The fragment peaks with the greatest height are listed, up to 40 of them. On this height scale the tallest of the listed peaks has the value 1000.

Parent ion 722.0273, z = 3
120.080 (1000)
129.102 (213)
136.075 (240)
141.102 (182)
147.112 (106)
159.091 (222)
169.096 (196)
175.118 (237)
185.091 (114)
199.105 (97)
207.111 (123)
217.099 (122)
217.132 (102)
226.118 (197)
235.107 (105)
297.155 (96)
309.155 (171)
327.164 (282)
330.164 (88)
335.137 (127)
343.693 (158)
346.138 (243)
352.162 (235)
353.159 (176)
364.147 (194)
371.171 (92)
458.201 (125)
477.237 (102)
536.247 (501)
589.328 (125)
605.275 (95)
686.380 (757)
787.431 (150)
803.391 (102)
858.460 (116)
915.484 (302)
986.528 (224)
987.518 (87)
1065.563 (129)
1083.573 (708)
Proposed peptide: FSELPTQMFPAGATPAEITR, probability 0.99
Modified residues: none | Monoisotopic mass: 2163.0670 Da | Precursor error: -3.2 ppm | Cleavages seen: 12 of 19 | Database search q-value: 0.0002 | Taxon: Mus musculus | Observed mass: 2163.060 Da | Order not fixed by the main ion series: F1-S2, P5-Q7, M8-F9, A16-T19
Peak assignments:
- 120.080: F immonium
- 141.102: internal-PA-CO
- 169.096: internal-PA
- 175.118: y1+
- 199.105: internal-PT
- 207.111: a2+
- 217.099: b2-H2O+
- 226.118: internal-PAG
- 235.107: b2+
- 297.155: internal-PAGA
- 309.155: internal-PTQ-H2O
- 327.164: internal-PTQ
- 330.164: internal-SEL
- 343.693: y6++
- 346.138: b3-H2O+
- 364.147: b3+
- 458.201: internal-PTQM
- 477.237: b4+
- 589.328: y5+
- 605.275: internal-PTQMF
- 686.380: y6+
- 787.431: y7+
- 803.391: b7+
- 858.460: y8+
- 915.484: y9+
- 986.528: y10+
- 1065.563: y11-H2O+
- 1083.573: y11+

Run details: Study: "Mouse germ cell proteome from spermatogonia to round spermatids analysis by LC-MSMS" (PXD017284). This one is from Mus musculus. Conditions of this sample: material: male germ cells; fraction: fraction 3. The digest was prepared with trypsin. Spectra from Q Exactive HF, fragmentation method HCD.